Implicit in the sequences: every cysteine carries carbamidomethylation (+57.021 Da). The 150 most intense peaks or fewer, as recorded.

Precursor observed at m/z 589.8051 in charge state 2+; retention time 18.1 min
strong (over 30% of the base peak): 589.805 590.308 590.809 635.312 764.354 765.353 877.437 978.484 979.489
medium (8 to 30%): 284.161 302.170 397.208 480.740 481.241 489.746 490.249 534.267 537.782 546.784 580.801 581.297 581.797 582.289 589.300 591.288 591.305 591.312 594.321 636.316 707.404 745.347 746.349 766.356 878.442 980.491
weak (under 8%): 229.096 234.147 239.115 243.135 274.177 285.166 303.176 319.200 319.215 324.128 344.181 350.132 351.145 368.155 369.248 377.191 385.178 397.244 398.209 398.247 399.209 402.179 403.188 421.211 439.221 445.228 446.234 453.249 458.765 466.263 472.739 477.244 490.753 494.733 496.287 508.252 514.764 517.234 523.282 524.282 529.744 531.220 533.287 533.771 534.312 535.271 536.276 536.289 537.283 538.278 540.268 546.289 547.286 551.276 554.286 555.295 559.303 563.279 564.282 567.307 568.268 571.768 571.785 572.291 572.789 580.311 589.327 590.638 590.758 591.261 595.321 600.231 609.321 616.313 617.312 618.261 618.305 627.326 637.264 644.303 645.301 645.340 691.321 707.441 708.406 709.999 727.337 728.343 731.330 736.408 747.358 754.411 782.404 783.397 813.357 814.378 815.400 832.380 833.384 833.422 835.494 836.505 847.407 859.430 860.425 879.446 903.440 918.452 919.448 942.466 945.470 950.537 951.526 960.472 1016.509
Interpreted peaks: y2 +SK = 234.147, y3 +Y = 397.208, y4 +H = 534.267, y5 +T = 635.312, y6 +E = 764.354, y7 +L = 877.437, y7²⁺ = 439.221, y8 +T = 978.484, y8²⁺ = 489.746, y9²⁺ +L = 546.289, b3 +SLT = 302.170, b6 +LET = 645.340, b7 +H = 782.404, b8 +Y = 945.470, y4-NH3 = 517.234, y6-H2O = 746.349, y7-H2O = 859.430, y8-H2O = 960.472, y8-H2O²⁺ = 480.740, y9-H2O²⁺ = 537.283, y9-NH3²⁺ = 537.782, b3-H2O = 284.161, b4-H2O = 397.244, b6-H2O = 627.326, a3 = 274.177, a7 = 754.411, precursor-H2O²⁺ = 580.801, precursor²⁺ = 589.805, int TH = 239.115, int LE = 243.135, int TLE = 344.181, int ETH = 368.155, int TLET = 445.228, int LETH = 481.241, int ETHY = 531.220, b3-H2O iso1 = 285.166, b3 iso1 = 303.176, y3 iso1 = 398.209, y8²⁺ iso1 = 490.249, y8²⁺ iso2 = 490.753, y4 iso1 = 535.271, y4 iso2 = 536.276, precursor²⁺ iso1 = 590.308, precursor²⁺ iso2 = 590.809, y5 iso1 = 636.316, y6-H2O iso1 = 747.358, y6 iso1 = 765.353, y6 iso2 = 766.356, y7 iso1 = 878.442, y7 iso2 = 879.446, y8 iso1 = 979.489, y8 iso2 = 980.491
Call: SLTLETHYSK (confidence 99%)
Theoretical neutral mass: 1177.5979 Da
Matched intensity: 69%
Backbone bonds with an ion: 8 of 9
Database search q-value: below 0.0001
Neutral mass: 1177.596 Da

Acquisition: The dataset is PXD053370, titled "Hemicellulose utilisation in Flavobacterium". The sample was sourced from Flavobacterium sp. F52. Conditions of this sample: material: whole cells; medium: minimal A medium with glucose. The protein sample was treated with trypsin for digestion. The instrument used was Orbitrap Fusion.